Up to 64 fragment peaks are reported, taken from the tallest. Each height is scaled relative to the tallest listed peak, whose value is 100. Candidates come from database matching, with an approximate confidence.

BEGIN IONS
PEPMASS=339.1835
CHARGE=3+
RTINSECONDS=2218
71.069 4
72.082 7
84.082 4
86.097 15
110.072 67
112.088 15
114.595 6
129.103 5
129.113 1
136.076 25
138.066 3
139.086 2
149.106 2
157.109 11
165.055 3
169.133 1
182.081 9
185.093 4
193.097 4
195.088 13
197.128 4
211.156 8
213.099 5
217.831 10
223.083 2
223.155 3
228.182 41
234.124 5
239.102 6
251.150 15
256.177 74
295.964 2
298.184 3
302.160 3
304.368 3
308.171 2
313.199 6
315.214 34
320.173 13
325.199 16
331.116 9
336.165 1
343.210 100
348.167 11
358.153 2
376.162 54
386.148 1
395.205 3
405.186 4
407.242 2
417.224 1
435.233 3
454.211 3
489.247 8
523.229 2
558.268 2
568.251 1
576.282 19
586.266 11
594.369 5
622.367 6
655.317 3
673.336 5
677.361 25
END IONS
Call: RVSPSIHGY
Match probability: 0.99
Modified residues: none; Formula: C45H70N14O13; Monoisotopic mass: 1014.5247 Da; Precursor error: +3.9 ppm; Cleavages seen: 7 of 8; Species: Homo sapiens; Residues the ladder does not order: R1-V2
What each peak is:
- 343.210: b3
- 256.177: b2
- 110.072: imm H
- 376.162: y3
- 228.182: a2
- 315.214: a3
- 136.076: imm Y
- 576.282: y5
- 325.199: b3-H2O
- 86.097: imm L/I
- 251.150: internal-IH
- 112.088: imm R-NH3
- 195.088: internal-HG
- 182.081: y1
- 489.247: y4
- 72.082: imm V
- 239.102: y2
- 622.367: b6-H2O
- 673.336: y6
- 185.093: internal-SP
- 223.155: internal-IH-CO
- 655.317: y6-H2O
- 435.233: internal-PSIH
- 395.205: internal-SIHG
- 358.153: y3-H2O
- 308.171: internal-IHG
- 558.268: y5-H2O
- 129.113: a1

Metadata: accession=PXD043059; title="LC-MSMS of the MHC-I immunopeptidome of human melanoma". Species: Homo sapiens. Conditions of this sample: extract: MHC class I immunoprecipitated peptides. The experiment did not involve protease digestion of the sample. Run on orbitrap.